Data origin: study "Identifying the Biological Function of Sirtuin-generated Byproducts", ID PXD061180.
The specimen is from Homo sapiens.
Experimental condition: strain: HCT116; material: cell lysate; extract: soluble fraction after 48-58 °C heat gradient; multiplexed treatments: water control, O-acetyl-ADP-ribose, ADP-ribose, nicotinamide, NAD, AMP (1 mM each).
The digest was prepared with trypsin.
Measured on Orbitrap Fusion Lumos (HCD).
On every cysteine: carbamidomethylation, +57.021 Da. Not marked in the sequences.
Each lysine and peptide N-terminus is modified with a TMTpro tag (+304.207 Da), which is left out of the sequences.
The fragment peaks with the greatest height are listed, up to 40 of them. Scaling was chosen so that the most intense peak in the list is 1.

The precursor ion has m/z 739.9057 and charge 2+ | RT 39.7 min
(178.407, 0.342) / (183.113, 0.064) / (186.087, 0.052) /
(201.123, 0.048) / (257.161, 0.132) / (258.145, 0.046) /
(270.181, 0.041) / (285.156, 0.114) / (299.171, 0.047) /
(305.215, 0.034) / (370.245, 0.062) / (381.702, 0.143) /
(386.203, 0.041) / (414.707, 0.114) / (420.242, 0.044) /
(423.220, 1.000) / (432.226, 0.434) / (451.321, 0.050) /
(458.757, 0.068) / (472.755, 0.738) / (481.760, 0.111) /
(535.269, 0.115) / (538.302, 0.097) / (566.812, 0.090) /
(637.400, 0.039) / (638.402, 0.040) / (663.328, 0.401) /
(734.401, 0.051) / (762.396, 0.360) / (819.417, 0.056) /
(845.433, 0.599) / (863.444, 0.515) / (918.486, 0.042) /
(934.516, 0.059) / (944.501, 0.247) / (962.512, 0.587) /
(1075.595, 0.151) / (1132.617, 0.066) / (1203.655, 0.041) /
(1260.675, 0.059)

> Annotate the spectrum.
b1 +D (420.242), b2 +D (535.269), b3 +Q (663.328), b4 +V (762.396), b5 +T (863.444), b6 +V (962.512), b7 +I (1075.595), b8 +G (1132.617), b9 +A (1203.655), b10 +G (1260.675), y2-H2O (201.123), y3-H2O (258.145), y5-H2O (386.203), b5-H2O (845.433), b6-H2O (944.501), a4 (734.401), a6 (934.516), int. GAG (186.087), int. VIG (270.181), int. GAGV (285.156), int. IGAG (299.171), tag ion (305.215)

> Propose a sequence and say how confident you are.
DDQVTVIGAGVT, almost certain, 99%

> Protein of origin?
Transketolase (TKT, P29401), residues 500 to 511.

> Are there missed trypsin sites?
No.